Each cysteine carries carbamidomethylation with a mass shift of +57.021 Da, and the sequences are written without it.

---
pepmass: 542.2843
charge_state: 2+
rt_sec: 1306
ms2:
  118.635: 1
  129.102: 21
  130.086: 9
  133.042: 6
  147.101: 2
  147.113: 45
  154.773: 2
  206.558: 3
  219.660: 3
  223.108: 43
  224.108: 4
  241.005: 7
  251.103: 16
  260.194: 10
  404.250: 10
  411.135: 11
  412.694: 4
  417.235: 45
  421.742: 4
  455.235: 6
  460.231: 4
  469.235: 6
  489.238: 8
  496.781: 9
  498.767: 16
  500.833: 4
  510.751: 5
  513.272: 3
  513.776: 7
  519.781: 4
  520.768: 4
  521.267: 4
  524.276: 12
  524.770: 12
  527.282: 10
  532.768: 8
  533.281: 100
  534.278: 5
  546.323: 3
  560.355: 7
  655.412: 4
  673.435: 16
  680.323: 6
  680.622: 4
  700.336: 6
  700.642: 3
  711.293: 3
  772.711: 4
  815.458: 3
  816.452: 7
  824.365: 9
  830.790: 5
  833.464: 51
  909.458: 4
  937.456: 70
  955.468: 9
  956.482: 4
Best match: SYCIRGSLK, 99%
Calculated monoisotopic mass: 1082.5543 Da
Precursor mass error: -0.2 ppm
Explained intensity: 75%
Backbone bonds with an ion: 7 of 8
Precursor neutral mass: 1082.554 Da
Stretches of unproven order: G6-S7
Peak annotations: 147.113 y1, 260.194 y2, 404.250 y4, 560.355 y5, 673.435 y6, 833.464 y7, 417.235 y7^2+, 498.767 y8^2+, 251.103 b2, 411.135 b3, 680.323 b5, 824.365 b7, 412.694 b7^2+, 937.456 b8, 469.235 b8^2+, 129.102 y1-H2O, 130.086 y1-NH3, 815.458 y7-H2O, 816.452 y7-NH3, 460.231 b8-H2O^2+, 223.108 a2, 909.458 a8, 533.281 precursor-H2O^2+, 133.042 imm C(cam)

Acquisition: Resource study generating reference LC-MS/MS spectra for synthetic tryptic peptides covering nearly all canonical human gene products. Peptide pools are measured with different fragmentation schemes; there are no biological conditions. Recorded for this sample: run type: standard. Fragmentation was done with HCD. Material: synthetic peptides.